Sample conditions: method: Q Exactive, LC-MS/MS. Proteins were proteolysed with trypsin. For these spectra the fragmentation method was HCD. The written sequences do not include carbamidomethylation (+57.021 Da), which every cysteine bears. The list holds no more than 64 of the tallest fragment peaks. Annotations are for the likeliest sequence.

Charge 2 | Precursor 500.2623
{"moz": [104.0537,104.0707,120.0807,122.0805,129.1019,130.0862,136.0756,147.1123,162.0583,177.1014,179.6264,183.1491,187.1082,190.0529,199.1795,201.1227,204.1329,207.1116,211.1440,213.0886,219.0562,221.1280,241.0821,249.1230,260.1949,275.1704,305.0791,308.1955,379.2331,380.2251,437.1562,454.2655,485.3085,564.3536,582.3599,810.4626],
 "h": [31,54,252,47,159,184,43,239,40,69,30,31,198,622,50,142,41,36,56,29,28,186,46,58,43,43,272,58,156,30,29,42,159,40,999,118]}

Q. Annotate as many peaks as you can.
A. y_1 (147.1123), y_2 (204.1329), y_3 (275.1704), y_5 (485.3085), y_6 (582.3599), y_8 (810.4626), b_1 (190.0529), b_2 (305.0791), y_1-H2O (129.1019), y_1-NH3 (130.0862), y_2-NH3 (187.1082), b_2-CH4SO (241.0821), a_1 (162.0583), internal IP-CO (183.1491), internal IP (211.1440), internal IPP (308.1955), internal PPLA (379.2331), immonium M (104.0537)

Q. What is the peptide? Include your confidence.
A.
  (ac)-M(ox)DIPPLAGK [very high]

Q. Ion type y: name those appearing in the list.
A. y1, y2, y3, y5, y6 and y8.

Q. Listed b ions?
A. b1 and b2.

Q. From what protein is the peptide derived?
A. Transmembrane 6 superfamily member 2 (TM6SF2, Q9BZW4), residues 1 to 9.